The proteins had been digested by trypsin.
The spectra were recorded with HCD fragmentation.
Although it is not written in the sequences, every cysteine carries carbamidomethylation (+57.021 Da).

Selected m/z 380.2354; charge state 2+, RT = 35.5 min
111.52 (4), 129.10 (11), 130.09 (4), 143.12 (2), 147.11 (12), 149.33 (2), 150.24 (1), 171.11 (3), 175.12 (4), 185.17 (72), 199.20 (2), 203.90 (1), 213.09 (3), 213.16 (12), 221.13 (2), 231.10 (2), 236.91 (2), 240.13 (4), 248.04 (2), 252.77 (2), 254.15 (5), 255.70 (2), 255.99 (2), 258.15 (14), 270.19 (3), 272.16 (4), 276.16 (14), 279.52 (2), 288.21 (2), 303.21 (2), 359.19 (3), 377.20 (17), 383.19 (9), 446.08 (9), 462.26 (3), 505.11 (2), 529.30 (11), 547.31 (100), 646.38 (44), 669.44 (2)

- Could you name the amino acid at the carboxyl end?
  It is lysine (K).

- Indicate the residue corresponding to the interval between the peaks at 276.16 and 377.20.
  They sit 101.04 apart, and that matches threonine (T) (residue mass 101.05).

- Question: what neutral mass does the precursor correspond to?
  From (m/z − 1.00728) × 2 we get 758.456 Da.

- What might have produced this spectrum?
  IVGLTEK, 0.95

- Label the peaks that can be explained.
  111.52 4 unassigned
129.10 11 y(1)-H2O
130.09 4 y(1)-NH3
143.12 2 internal-GL-CO
147.11 12 y(1)
149.33 2 unassigned
150.24 1 unassigned
171.11 3 internal-GL
175.12 4 unassigned
185.17 72 a(2)
199.20 2 unassigned
203.90 1 unassigned
213.09 3 internal-TE-H2O
213.16 12 b(2)
221.13 2 unassigned
231.10 2 internal-TE
236.91 2 unassigned
240.13 4 unassigned
248.04 2 unassigned
252.77 2 unassigned
254.15 5 internal-GLT-H2O
255.70 2 unassigned
255.99 2 unassigned
258.15 14 y(2)-H2O
270.19 3 unassigned
272.16 4 internal-GLT
276.16 14 y(2)
279.52 2 unassigned
288.21 2 unassigned
303.21 2 unassigned
359.19 3 unassigned
377.20 17 y(3)
383.19 9 unassigned
446.08 9 unassigned
462.26 3 unassigned
505.11 2 unassigned
529.30 11 y(5)-H2O
547.31 100 y(5)
646.38 44 y(6)
669.44 2 unassigned

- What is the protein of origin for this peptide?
  Chromosome-associated kinesin KIF4A (KIF4A, O95239), residues 173 to 179; number of other genes with the same peptide: 2.

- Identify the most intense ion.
  m/z 547.31 = y(5); the last 5 residues (GLTEK), charge 1+.